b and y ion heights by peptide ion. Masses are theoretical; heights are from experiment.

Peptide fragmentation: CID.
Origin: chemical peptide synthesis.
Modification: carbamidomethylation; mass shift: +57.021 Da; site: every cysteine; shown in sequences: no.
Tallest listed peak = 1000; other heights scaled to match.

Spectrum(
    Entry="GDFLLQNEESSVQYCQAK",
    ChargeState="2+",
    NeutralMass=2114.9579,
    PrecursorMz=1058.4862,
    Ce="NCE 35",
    MZ=[320.124, 346.208, 433.208, 506.239, 546.292, 669.302, 674.351, 721.814, 785.844, 788.394, 797.361, 842.386, 896.429, 898.928, 917.436, 972.462, 983.461, 1046.479, 1070.494, 1133.511, 1199.536, 1220.543, 1319.611, 1328.579, 1442.622, 1447.670, 1570.680, 1610.733, 1683.764, 1770.764, 1796.848, 1898.823, 1969.860],
    relInt=[22, 31, 81, 354, 185, 629, 117, 6, 65, 109, 1000, 203, 315, 160, 152, 146, 487, 136, 588, 139, 468, 83, 251, 292, 651, 253, 374, 202, 134, 73, 4, 67, 72],
    ann=["b3", "y3", "b4", "y4", "b5", "y5", "b6", "y12^2", "y13^2", "b7", "y6", "y14^2", "y7", "y15^2", "b8", "y16^2", "y8", "b9", "y9", "b10", "y10", "b11", "b12", "y11", "y12", "b13", "y13", "b14", "y14", "b15", "y15", "b16", "b17"]
)

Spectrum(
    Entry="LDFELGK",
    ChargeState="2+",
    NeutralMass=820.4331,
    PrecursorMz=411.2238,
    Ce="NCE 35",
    MZ=[147.113, 204.134, 229.118, 297.168, 317.218, 354.682, 376.187, 446.261, 505.229, 593.329, 618.313, 675.335, 708.356],
    relInt=[10, 34, 391, 13, 57, 3, 27, 69, 33, 1000, 30, 10, 246],
    ann=["y1", "y2", "b2", "y5^2", "y3", "y6^2", "b3", "y4", "b4", "y5", "b5", "b6", "y6"]
)

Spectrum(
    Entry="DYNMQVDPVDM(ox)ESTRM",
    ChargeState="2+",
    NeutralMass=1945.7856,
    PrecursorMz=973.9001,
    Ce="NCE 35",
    MZ=[279.098, 306.159, 393.140, 407.207, 494.239, 524.181, 541.236, 623.282, 648.284, 652.240, 712.313, 751.308, 770.317, 777.833, 834.855, 866.335, 885.344, 899.375, 916.387, 963.388, 984.412],
    relInt=[12, 53, 190, 78, 164, 245, 19, 174, 24, 300, 39, 861, 246, 216, 214, 498, 736, 1000, 246, 4, 32],
    ann=["b2", "y2", "b3", "y3", "y4", "b4", "y9^2", "y5", "y11^2", "b5", "y12^2", "b6", "y6", "y13^2", "y14^2", "b7", "y7", "b15^2", "y15^2", "b8", "y8"]
)

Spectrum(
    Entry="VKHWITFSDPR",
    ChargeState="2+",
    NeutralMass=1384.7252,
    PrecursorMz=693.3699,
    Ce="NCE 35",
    MZ=[228.171, 272.172, 311.153, 361.677, 365.230, 383.224, 387.199, 418.219, 474.231, 500.274, 511.259, 551.309, 579.788, 606.314, 621.299, 643.836, 664.393, 722.347, 765.441, 835.431, 912.509, 999.541, 1021.510, 1114.568, 1158.569, 1211.621],
    relInt=[13, 739, 4, 2, 14, 16, 11, 1, 65, 15, 11, 35, 119, 16, 29, 38, 78, 54, 28, 53, 30, 19, 66, 1000, 57, 6],
    ann=["b2", "y2", "y5^2", "y6^2", "b3", "b6^2", "y3", "y7^2", "y4", "b8^2", "y8^2", "b4", "y9^2", "b10^2", "y5", "y10^2", "b5", "y6", "b6", "y7", "b7", "b8", "y8", "b9", "y9", "b10"]
)

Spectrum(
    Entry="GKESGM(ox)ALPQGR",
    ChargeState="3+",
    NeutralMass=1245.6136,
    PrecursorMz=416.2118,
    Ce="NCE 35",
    MZ=[158.087, 175.119, 186.124, 229.130, 230.114, 232.140, 285.672, 303.631, 315.166, 321.190, 339.150, 360.199, 394.708, 395.692, 423.219, 444.218, 457.252, 459.220, 508.247, 531.256, 536.758, 570.336, 595.303, 606.255, 641.373, 677.292, 790.376, 887.429],
    relInt=[2, 10, 57, 134, 4, 7, 13, 13, 4, 5, 29, 23, 46, 978, 2, 13, 1000, 14, 14, 77, 7, 11, 4, 25, 10, 45, 45, 1],
    ann=["b3^2", "y1", "b2", "y4^2", "b5^2", "y2", "y5^2", "b6^2", "b3", "y6^2", "b7^2", "y3", "y7^2", "b8^2", "y8^2", "b9^2", "y4", "b5", "b10^2", "y10^2", "b11^2", "y5", "y11^2", "b6", "y6", "b7", "b8", "b9"]
)

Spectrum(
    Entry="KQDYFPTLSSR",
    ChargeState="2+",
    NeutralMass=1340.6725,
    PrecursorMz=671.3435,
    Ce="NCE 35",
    MZ=[257.161, 262.151, 282.161, 330.687, 349.183, 372.188, 390.190, 404.222, 462.267, 485.753, 497.256, 535.251, 543.267, 563.315, 584.288, 607.296, 660.367, 682.320, 779.372, 807.436, 880.420, 970.499, 993.504, 1080.536, 1085.526, 1167.568, 1213.585],
    relInt=[64, 17, 9, 14, 66, 119, 34, 28, 42, 16, 16, 109, 11, 52, 14, 174, 1000, 134, 23, 517, 12, 516, 62, 22, 663, 50, 516],
    ann=["b2", "y2", "y5^2", "y6^2", "y3", "b3", "b6^2", "y7^2", "y4", "y8^2", "b8^2", "b4", "y9^2", "y5", "b10^2", "y10^2", "y6", "b5", "b6", "y7", "b7", "y8", "b8", "b9", "y9", "b10", "y10"]
)

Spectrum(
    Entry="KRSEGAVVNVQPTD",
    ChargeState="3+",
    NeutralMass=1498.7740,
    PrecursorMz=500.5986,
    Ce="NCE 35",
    MZ=[235.092, 251.143, 285.203, 315.172, 332.145, 364.706, 372.235, 414.240, 460.204, 471.262, 501.278, 520.796, 558.299, 559.272, 584.825, 629.337, 633.352, 673.315, 683.875, 728.405, 772.384, 827.473, 871.452, 941.516, 999.511, 1040.585],
    relInt=[12, 1, 2, 25, 381, 51, 3, 86, 17, 43, 1, 54, 2, 4, 1000, 30, 41, 6, 308, 21, 3, 6, 13, 1, 1, 1],
    ann=["y2", "b4^2", "b2", "b6^2", "y3", "b7^2", "b3", "b8^2", "y4", "b9^2", "b4", "b10^2", "b5", "y5", "b11^2", "b6", "b12^2", "y6", "b13^2", "b7", "y7", "b8", "y8", "b9", "y10", "b10"]
)

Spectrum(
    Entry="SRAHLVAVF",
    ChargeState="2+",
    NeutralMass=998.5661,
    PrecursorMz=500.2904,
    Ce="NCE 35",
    MZ=[166.086, 226.622, 244.140, 265.155, 283.164, 315.178, 332.698, 336.192, 343.205, 368.217, 378.724, 417.751, 435.260, 452.236, 548.344, 565.320, 664.389, 685.403, 735.426, 756.440, 834.494, 912.541],
    relInt=[26, 2, 2, 48, 11, 2, 73, 15, 1, 646, 1, 1000, 14, 23, 3, 41, 120, 2, 128, 3, 38, 1],
    ann=["y1", "b4^2", "b2", "y2", "b5^2", "b3", "b6^2", "y3", "y6^2", "b7^2", "y7^2", "b8^2", "y4", "b4", "y5", "b5", "b6", "y6", "b7", "y7", "b8", "y8"]
)

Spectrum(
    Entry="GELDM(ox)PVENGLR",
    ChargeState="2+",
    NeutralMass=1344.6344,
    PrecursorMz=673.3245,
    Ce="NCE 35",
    MZ=[187.071, 288.203, 300.155, 344.193, 345.224, 415.182, 459.267, 466.237, 523.750, 562.218, 580.292, 588.310, 644.814, 659.271, 687.378, 758.339, 784.431, 887.382, 931.467, 1001.424, 1046.494, 1058.446, 1159.578, 1171.530, 1288.620],
    relInt=[1, 18, 30, 13, 68, 88, 184, 132, 96, 390, 454, 269, 39, 56, 33, 125, 1000, 123, 172, 40, 133, 13, 18, 29, 1],
    ann=["b2", "y2", "b3", "y6^2", "y3", "b4", "y4", "y8^2", "y9^2", "b5", "y10^2", "y5", "y11^2", "b6", "y6", "b7", "y7", "b8", "y8", "b9", "y9", "b10", "y10", "b11", "y11"]
)

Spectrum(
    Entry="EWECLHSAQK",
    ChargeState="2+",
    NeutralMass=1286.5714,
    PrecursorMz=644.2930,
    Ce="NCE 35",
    MZ=[275.171, 316.129, 342.195, 346.208, 422.211, 428.176, 433.241, 445.172, 486.732, 570.299, 571.240, 579.772, 605.202, 683.383, 718.286, 843.414, 855.345, 942.377, 972.457, 1013.415, 1141.473, 1158.536],
    relInt=[122, 120, 28, 156, 199, 45, 903, 70, 391, 1000, 335, 569, 99, 354, 122, 706, 457, 131, 740, 138, 342, 62],
    ann=["y2", "b2", "y6^2", "y3", "y7^2", "b6^2", "y4", "b3", "y8^2", "y5", "b9^2", "y9^2", "b4", "y6", "b5", "y7", "b6", "b7", "y8", "b8", "b9", "y9"]
)

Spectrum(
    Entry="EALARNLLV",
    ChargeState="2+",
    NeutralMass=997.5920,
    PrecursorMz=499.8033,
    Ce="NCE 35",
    MZ=[201.087, 231.170, 271.158, 314.171, 328.180, 343.221, 344.254, 384.722, 399.763, 435.282, 441.264, 458.297, 541.309, 614.398, 655.352, 685.436, 768.436, 798.520, 881.520],
    relInt=[32, 265, 1, 35, 13, 16, 20, 156, 59, 22, 1000, 32, 36, 64, 26, 106, 281, 71, 129],
    ann=["b2", "y2", "b5^2", "b3", "b6^2", "y6^2", "y3", "b7^2", "y7^2", "y8^2", "b8^2", "y4", "b5", "y5", "b6", "y6", "b7", "y7", "b8"]
)

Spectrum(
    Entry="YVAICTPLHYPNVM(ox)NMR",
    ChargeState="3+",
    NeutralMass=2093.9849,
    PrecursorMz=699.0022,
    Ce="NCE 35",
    MZ=[263.139, 284.123, 306.159, 333.657, 334.176, 420.202, 439.205, 447.260, 520.736, 528.271, 567.238, 589.266, 607.291, 609.802, 645.808, 658.329, 666.306, 694.334, 708.339, 715.350, 744.858, 764.884, 780.349, 805.391, 838.402, 877.402, 895.424, 918.475, 960.944, 966.468, 1040.465, 1055.534, 1177.524, 1218.598, 1429.693],
    relInt=[581, 19, 14, 20, 484, 58, 77, 265, 73, 36, 63, 195, 234, 132, 106, 109, 97, 2, 38, 30, 1000, 39, 44, 37, 69, 269, 35, 487, 29, 91, 82, 36, 13, 26, 3],
    ann=["b2", "y4^2", "y2", "y5^2", "b3", "y3", "y7^2", "b4", "y8^2", "b9^2", "y4", "y9^2", "b5", "b10^2", "y10^2", "b11^2", "y5", "y11^2", "b6", "b12^2", "y12^2", "b13^2", "y6", "b7", "b14^2", "y7", "b15^2", "b8", "b16^2", "y16^2", "y8", "b9", "y9", "b10", "b12"]
)

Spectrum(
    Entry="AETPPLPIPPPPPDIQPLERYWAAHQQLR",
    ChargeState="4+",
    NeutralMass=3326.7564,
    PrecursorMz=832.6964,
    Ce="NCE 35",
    MZ=[275.156, 288.203, 302.135, 337.182, 341.193, 376.712, 391.537, 399.187, 416.262, 443.571, 486.585, 496.240, 505.270, 524.279, 544.320, 556.630, 586.802, 599.317, 609.324, 637.011, 664.852, 675.354, 681.379, 706.377, 707.704, 729.373, 740.055, 752.416, 772.406, 785.916, 804.757, 819.461, 823.453, 837.108, 874.803, 898.471, 907.154, 916.514, 944.848, 955.013, 971.508, 1012.527, 1013.567, 1014.194, 1043.233, 1061.053, 1078.591, 1109.579, 1110.619, 1158.106, 1160.123, 1172.596, 1206.632, 1207.672, 1253.162, 1255.159, 1288.681, 1324.200, 1360.227, 1419.752, 1513.822, 1532.836, 1660.895],
    relInt=[2, 2, 17, 6, 10, 5, 6, 8, 6, 6, 6, 6, 4, 4, 15, 21, 13, 9, 271, 75, 14, 6, 34, 18, 81, 13, 683, 23, 1000, 15, 537, 367, 45, 723, 52, 58, 307, 29, 52, 234, 6, 49, 25, 12, 43, 329, 9, 336, 123, 469, 30, 23, 248, 63, 3, 185, 5, 6, 5, 16, 1, 2, 2],
    ann=["y7^3", "y2", "b3", "y8^3", "y5^2", "y6^2", "y9^3", "b4", "y3", "y10^3", "y11^3", "b5", "y8^2", "y12^3", "y4", "y13^3", "y9^2", "y14^3", "b6", "y15^3", "y10^2", "y16^3", "y5", "b7", "y17^3", "y11^2", "y18^3", "y6", "y19^3", "y12^2", "y20^3", "b8", "y7", "y21^3", "y22^3", "y14^2", "y23^3", "b9", "y24^3", "y15^2", "b26^3", "y16^2", "b10", "b27^3", "y27^3", "y17^2", "b20^2", "y18^2", "b11", "y19^2", "b21^2", "y9", "y20^2", "b12", "b22^2", "y21^2", "b23^2", "b24^2", "y23^2", "b14", "y26^2", "b15", "b16"]
)

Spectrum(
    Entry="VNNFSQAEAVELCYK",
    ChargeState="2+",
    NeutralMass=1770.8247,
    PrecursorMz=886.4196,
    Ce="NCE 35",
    MZ=[310.176, 328.162, 470.207, 475.230, 562.262, 583.291, 649.308, 690.321, 712.333, 722.842, 761.358, 779.864, 811.402, 836.885, 882.439, 890.400, 961.437, 1011.482, 1060.506, 1082.519, 1189.548, 1210.577, 1297.609, 1302.632, 1444.678, 1462.663, 1558.721, 1625.726],
    relInt=[57, 42, 337, 113, 37, 467, 12, 131, 1000, 21, 121, 155, 353, 68, 2, 7, 129, 501, 372, 625, 171, 253, 722, 191, 165, 70, 51, 44],
    ann=["y2", "b3", "y3", "b4", "b5", "y4", "y11^2", "b6", "y5", "y12^2", "b7", "y13^2", "y6", "y14^2", "y7", "b8", "b9", "y8", "b10", "y9", "b11", "y10", "y11", "b12", "y12", "b13", "y13", "b14"]
)